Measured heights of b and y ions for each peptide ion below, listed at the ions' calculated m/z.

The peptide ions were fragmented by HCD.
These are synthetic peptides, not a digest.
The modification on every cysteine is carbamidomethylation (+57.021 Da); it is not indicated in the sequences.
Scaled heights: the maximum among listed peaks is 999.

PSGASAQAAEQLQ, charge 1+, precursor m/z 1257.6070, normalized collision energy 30
147.076 110 y1
185.092 50 b2
242.114 110 b3
260.160 140 y2
313.151 490 b4
388.219 60 y3
400.183 500 b5
471.220 290 b6
599.278 999 b7
670.315 849 b8
741.353 579 b9
787.394 120 y7
870.395 769 b10
998.454 719 b11
1111.538 400 b12

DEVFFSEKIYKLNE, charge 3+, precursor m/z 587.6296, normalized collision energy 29
148.060 50 y1
245.077 999 b2
262.103 120 y2
344.145 140 b3
375.187 50 y3
454.266 30 y7^2
491.214 20 b4
503.282 70 y4
518.787 20 y8^2
562.303 220 y9^2
635.838 420 y10^2
666.346 130 y5
709.372 999 y11^2
750.393 60 b12^2
758.906 879 y12^2
779.430 80 y6
823.427 10 y13^2
907.525 40 y7
1036.567 20 y8
1123.599 60 y9
1270.668 20 y10

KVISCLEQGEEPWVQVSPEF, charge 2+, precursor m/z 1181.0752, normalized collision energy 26
341.255 40 b3
392.182 999 y3
479.214 450 y4
578.282 40 y5
701.401 60 b6
706.341 130 y6
778.874 100 b13^2
805.409 40 y7
828.409 120 b14^2
830.444 50 b7
892.438 140 b15^2
941.972 120 b16^2
958.503 80 b8
985.488 120 b17^2
1015.524 40 b9
1088.541 100 y9
1144.567 90 b10
1273.609 210 b11

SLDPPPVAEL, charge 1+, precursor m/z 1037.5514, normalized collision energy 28
316.150 10 b3
413.203 30 b4
510.256 60 b5
528.303 50 y5
607.309 10 b6
625.356 320 y6
706.377 80 b7
722.408 999 y7
777.414 130 b8
837.435 50 y8
906.457 60 b9

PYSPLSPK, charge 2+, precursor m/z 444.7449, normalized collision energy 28
147.113 130 y1
244.166 410 y2
261.123 330 b2
271.171 20 y5^2
331.198 160 y3
348.155 200 b3
444.282 280 y4
541.334 400 y5
558.292 20 b5
628.366 999 y6
645.324 40 b6
791.430 749 y7

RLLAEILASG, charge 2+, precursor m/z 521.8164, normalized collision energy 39
163.071 460 y2
234.108 60 y3
270.192 20 b2
383.277 20 b3
454.314 70 b4
583.356 979 b5
696.440 999 b6
809.524 460 b7
880.561 170 b8

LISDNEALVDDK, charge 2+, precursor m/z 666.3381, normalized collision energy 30
147.113 40 y1
227.175 250 b2
262.140 90 y2
314.207 20 b3
377.167 140 y3
476.235 140 y4
589.319 90 y5
609.796 20 y11^2
660.356 110 y6
789.399 50 y7
903.442 100 y8
1018.469 100 y9
1105.501 999 y10
1218.585 50 y11